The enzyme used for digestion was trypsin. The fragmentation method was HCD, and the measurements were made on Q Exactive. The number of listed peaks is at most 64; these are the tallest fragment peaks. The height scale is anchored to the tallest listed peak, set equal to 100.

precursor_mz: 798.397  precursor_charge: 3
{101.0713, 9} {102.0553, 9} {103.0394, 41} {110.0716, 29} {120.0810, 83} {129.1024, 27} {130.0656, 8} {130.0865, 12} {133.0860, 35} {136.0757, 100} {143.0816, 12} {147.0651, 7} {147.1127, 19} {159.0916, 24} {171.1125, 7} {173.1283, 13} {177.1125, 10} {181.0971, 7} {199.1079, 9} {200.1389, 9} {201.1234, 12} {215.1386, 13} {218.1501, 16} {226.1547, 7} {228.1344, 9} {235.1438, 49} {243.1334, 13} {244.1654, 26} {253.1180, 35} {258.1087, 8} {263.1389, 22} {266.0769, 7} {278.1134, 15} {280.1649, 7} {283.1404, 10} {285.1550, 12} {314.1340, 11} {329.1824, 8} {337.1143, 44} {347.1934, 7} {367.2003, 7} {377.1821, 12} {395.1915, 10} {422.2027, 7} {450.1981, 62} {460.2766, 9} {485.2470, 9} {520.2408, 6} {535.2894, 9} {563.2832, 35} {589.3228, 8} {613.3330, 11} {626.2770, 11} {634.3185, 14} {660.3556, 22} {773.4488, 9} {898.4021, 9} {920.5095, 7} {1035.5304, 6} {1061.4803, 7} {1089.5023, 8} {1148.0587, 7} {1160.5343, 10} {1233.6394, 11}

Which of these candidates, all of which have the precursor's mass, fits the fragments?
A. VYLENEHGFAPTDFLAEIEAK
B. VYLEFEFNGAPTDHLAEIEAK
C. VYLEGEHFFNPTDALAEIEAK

Answer: A

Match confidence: almost certain, 99%
Matched peaks:
m/z 102.0553: Imm-E
m/z 110.0716: Imm-H
m/z 120.0810: Imm-F
m/z 129.1024: y1-H2O
m/z 130.0865: y1-NH3
m/z 136.0757: Imm-Y
m/z 147.1127: y1
m/z 171.1125: internal-PT-CO
m/z 181.0971: internal-PT-H2O
m/z 199.1079: internal-PT
m/z 200.1389: y2-H2O
m/z 201.1234: y2-NH3
m/z 215.1386: internal-LE-CO
m/z 218.1501: y2
m/z 235.1438: a2
m/z 243.1334: internal-LE
m/z 263.1389: b2
m/z 314.1340: internal-PTD
m/z 329.1824: y3-H2O
m/z 347.1934: y3
m/z 460.2766: y4
m/z 520.2408: internal-YLEN
m/z 589.3228: y5
m/z 660.3556: y6
m/z 773.4488: y7
m/z 920.5095: y8
m/z 1035.5304: y9
m/z 1089.5023: b9
m/z 1160.5343: b10
m/z 1233.6394: y11